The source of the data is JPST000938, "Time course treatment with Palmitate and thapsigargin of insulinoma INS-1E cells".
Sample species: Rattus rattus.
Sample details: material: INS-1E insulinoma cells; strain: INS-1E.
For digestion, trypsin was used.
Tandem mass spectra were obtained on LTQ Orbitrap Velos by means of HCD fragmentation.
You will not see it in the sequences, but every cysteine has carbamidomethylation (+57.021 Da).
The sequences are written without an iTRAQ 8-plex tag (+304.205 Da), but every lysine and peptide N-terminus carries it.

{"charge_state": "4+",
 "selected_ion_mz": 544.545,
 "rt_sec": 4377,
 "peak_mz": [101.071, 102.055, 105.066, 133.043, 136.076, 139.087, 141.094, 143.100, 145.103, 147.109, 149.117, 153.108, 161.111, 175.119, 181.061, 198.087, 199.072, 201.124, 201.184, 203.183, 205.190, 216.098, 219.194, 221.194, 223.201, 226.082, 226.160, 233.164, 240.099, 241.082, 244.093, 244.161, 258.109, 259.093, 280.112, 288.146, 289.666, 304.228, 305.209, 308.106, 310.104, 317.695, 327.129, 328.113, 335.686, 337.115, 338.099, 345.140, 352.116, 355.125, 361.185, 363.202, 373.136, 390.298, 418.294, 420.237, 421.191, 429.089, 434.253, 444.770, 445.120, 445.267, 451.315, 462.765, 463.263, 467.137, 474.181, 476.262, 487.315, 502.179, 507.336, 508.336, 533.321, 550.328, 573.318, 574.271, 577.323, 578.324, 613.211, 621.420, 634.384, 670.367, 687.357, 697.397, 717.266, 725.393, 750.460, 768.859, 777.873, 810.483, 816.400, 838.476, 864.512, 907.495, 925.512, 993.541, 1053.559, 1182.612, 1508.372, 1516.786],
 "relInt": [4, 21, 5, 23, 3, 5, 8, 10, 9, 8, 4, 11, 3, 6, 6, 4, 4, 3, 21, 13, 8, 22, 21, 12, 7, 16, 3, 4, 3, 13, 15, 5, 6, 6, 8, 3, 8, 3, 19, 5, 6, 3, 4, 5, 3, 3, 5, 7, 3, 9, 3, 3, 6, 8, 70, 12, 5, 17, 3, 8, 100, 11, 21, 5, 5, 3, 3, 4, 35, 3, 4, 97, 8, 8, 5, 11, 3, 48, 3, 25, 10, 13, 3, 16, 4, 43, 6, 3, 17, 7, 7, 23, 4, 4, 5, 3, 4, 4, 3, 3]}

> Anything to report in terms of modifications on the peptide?
Modifications to report: none.

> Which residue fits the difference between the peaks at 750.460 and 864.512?
The gap amounts to 114.052; the matching residue is asparagine (N) at residue mass 114.043.

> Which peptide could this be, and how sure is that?
ICFLSQEENELGK
Match confidence: secure
Runners-up: none found

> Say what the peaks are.
imm(Q) at 101.07, imm(E) at 102.06, imm(C(cam)) at 133.04, y1 2+ at 226.16, whole tag at 305.21, internal SQE-H2O at 327.13, internal SQE at 345.14, internal EEN-H2O at 355.13, internal EEN at 373.14, a1 at 390.30, b1 at 418.29, internal CFL at 421.19, y1 at 451.32, internal SQEE at 474.18, internal EENE at 502.18, y2 at 508.34, a2 at 550.33, b2 at 578.32, y3 at 621.42, a3 at 697.40, b3 at 725.39, y4 at 750.46, a4 at 810.48, b4 at 838.48, y5 at 864.51, b5-H2O at 907.50, b5 at 925.51, y6 at 993.54, b6 at 1053.56, b7 at 1182.61

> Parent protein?
Islet cell autoantigen 1 (Ica1, Q63054, Rattus norvegicus), residues 83 to 95.

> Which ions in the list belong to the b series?
b1, b2, b3, b4, b5, b6 and b7.